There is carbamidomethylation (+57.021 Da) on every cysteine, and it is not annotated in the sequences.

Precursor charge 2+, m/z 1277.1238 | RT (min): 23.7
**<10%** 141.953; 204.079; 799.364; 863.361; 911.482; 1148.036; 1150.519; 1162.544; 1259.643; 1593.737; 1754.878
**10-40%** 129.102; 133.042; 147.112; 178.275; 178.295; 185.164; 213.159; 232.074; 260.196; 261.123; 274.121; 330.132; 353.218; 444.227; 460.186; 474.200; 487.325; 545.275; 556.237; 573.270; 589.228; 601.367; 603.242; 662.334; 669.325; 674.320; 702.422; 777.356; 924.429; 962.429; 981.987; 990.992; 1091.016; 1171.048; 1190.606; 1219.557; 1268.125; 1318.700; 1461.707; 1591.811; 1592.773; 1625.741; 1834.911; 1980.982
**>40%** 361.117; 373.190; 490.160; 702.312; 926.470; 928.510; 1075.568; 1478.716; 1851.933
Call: VICAEEPYICKDFPETNNILK
ID confidence: secure
Mods: only the fixed ones | Molecular formula: C113H177N27O36S2 | Theoretical neutral mass: 2552.2291 Da | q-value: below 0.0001 | Order taken from the database: V1-I2, P14-E15, N18-I19
Marked peaks: y1-H2O = 129.102, immonium C(cam) = 133.042, y1 = 147.112, a2 = 185.164, int(CA-CO) = 204.079, b2 = 213.159, int(CA) = 232.074, y2 = 260.196, int(PY) = 261.123, int(IC) = 274.121, int(AEE) = 330.132, int(CAE) = 361.117, b3 = 373.190, b4 = 444.227, int(ICAE) = 474.200, y4 = 487.325, int(CAEE) = 490.160, a5 = 545.275, int(PETNN) = 556.237, b5 = 573.270, y5 = 601.367, int(PYICK) = 662.334, int(PETNNI) = 669.325, a6 = 674.320, b6 = 702.312, y6 = 702.422, int(PYICKD) = 777.356, b7 = 799.364, y8-NH3 = 911.482, y15^2 = 926.470, y8 = 928.510, b8 = 962.429, y16-H2O^2 = 981.987, y16^2 = 990.992, y9 = 1075.568, y19-NH3^2 = 1162.544, y19^2 = 1171.048, y10 = 1190.606, precursor-H2O^2 = 1268.125, y11 = 1318.700, y12-NH3 = 1461.707, y12 = 1478.716, y13 = 1591.811, b13 = 1625.741, y14 = 1754.878, y15-NH3 = 1834.911, y15 = 1851.933, y16 = 1980.982

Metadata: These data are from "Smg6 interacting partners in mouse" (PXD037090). This one is from Mus musculus. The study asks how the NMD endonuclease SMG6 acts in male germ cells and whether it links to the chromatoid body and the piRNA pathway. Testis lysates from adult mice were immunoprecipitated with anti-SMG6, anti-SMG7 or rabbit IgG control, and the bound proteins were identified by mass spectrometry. Sample conditions: material: chromatoid body from testis; genotype: Smg6 germ-cell conditional knockout (Ngn3-Cre); extract: DDX4 immunoprecipitation (chromatoid body isolation). Digested with trypsin. Instrument: LTQ Orbitrap Elite, HCD.